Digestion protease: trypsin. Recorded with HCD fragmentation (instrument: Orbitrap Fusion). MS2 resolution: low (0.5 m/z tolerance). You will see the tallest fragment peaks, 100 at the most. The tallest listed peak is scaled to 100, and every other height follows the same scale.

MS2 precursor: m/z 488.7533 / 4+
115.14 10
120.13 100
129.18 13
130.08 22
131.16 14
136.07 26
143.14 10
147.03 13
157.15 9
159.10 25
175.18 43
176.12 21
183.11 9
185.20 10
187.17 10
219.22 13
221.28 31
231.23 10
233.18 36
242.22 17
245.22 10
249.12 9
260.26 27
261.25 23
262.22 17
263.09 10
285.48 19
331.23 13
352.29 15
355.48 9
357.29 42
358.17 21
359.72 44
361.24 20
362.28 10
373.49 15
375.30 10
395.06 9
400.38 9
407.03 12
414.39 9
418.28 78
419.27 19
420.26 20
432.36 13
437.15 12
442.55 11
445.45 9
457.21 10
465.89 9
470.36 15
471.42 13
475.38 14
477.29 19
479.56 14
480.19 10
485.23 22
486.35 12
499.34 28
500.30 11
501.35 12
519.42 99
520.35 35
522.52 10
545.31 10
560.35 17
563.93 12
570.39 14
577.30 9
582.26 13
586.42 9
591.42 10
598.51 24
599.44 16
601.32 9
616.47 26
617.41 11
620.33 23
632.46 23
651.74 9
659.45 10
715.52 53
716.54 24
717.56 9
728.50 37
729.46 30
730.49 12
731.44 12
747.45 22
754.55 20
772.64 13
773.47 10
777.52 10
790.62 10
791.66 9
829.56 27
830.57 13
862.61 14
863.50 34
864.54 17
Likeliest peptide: ITHFVSSMGTTGTITGVSR
Confidence: 99%
Mods: none
Chemical formula: C83H138N24O28S
Theoretical neutral mass: 1950.9833 Da
Precursor mass error: +0.4 ppm
Neutral mass: 1950.984 Da
Stretches of unproven order: I1-H3, V5-T13
Assignments:
120.13 F immonium
157.15 y1-H2O+
175.18 y1+
187.17 a2+
245.22 y2-NH3+
262.22 y2+
352.29 b3+
361.24 y3+
418.28 y4+
419.27 y4+ M+1
499.34 b4+
500.30 b4+ M+1
501.35 y5-H2O+
519.42 y5+
520.35 y5+ M+1
632.46 y6+
715.52 y7-H2O+
716.54 y7-H2O+ M+1